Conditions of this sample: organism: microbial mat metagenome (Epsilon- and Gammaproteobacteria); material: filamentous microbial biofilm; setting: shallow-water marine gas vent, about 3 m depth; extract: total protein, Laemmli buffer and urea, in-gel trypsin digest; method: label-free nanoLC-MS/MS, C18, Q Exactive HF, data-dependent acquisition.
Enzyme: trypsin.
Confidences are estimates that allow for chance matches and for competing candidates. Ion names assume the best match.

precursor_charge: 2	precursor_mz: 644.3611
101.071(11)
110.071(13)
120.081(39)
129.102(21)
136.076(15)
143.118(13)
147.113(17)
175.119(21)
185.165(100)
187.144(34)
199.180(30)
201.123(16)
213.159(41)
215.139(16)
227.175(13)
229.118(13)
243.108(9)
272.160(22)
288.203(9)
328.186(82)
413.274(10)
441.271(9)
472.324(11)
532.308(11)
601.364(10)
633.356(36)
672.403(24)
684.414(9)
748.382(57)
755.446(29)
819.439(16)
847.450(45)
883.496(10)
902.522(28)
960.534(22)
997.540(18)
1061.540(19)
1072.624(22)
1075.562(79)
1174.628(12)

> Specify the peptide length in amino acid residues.
Residue count: 12.

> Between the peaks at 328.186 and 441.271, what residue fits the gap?
With a residue mass of 113.084, leucine or isoleucine (L/I) matches the gap of 113.085.

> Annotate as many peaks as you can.
y1-H2O 129.102, y1 147.113, a2 185.165, int. TL-CO 187.144, int. DL-CO 201.123, b2 213.159, int. TL 215.139, int. DL 229.118, b3 328.186, a4 413.274, b4 441.271, y5 532.308, y6 633.356, y7 748.382, y8 847.450, y9 960.534, y10 1075.562, y11 1174.628

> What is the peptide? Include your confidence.
IVDLVDTGNTLK
How sure: 0.99

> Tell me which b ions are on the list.
b2, b3 and b4.

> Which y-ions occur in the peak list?
y1, y5, y6, y7, y8, y9, y10 and y11.